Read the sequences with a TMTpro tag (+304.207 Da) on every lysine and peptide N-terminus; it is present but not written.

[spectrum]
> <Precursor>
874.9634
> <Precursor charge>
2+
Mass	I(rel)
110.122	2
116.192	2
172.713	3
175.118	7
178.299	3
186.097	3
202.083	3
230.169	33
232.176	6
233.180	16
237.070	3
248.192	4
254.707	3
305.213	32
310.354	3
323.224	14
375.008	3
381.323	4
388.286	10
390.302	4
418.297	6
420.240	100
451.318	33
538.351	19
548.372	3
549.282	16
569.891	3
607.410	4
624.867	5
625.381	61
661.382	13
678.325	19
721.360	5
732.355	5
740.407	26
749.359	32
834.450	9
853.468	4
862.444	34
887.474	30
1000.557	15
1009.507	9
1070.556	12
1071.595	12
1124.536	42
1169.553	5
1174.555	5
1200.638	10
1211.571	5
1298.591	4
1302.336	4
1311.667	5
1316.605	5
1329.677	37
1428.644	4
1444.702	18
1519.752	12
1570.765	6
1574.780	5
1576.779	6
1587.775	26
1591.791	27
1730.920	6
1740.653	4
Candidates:
* N[+0.9840]EEAIFDSSK [very strong, 99%]
PTMs: deamidation on N1; Monoisotopic mass: 1747.9125 Da; Share of listed intensity explained: 64%; Species: Mus musculus
Interpreted peaks: 451.318 y1 +K, 538.351 y2 +S, 625.381 y3 +S, 740.407 y4 +D, 887.474 y5 +F, 1000.557 y6 +I, 1071.595 y7 +A, 1200.638 y8 +E, 1329.677 y9 +E, 420.240 b1 +N[+0.9840], 549.282 b2 +E, 678.325 b3 +E, 749.359 b4 +A, 862.444 b5 +I, 1009.507 b6 +F, 1124.536 b7 +D, 1211.571 b8 +S, 1298.591 b9 +S, 1311.667 y9-H2O, 721.360 a4, 834.450 a5, 305.213 intact tag

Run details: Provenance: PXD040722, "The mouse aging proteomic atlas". Sampled organism(s): Mus musculus. Sample conditions: strain: C57BL/6J; genotype: wild type; mixed in run: ages 6, 15, 24 and 30 months. Digestion protease: trypsin. MS used: Orbitrap Fusion Lumos.